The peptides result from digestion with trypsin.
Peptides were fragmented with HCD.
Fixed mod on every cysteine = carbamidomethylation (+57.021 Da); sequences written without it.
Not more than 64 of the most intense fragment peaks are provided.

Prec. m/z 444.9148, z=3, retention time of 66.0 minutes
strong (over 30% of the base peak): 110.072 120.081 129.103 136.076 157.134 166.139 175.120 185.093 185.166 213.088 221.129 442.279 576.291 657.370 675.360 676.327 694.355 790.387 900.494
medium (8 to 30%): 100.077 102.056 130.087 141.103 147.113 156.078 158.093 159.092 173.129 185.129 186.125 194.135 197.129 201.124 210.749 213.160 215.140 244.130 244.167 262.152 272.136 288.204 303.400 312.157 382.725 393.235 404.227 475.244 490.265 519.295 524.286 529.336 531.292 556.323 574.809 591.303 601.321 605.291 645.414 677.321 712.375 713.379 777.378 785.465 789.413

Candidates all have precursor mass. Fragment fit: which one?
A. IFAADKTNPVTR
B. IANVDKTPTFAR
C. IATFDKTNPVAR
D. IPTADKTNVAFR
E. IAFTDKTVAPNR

C, IATFDKTNPVAR. b and y ion matches: 1 for A, 3 for B, 10 for C, 1 for D and 8 for E.

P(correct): 99%
Peaks accounted for:
175.120,y1
657.370,y6
157.134,a2
442.279,y4
120.081,F immonium
900.494,y8
185.129,b2
556.323,y5
785.465,y7
574.809,y10²⁺
158.093,y1-NH3
524.286,y9²⁺
601.321,y11-H2O²⁺
393.235,y7²⁺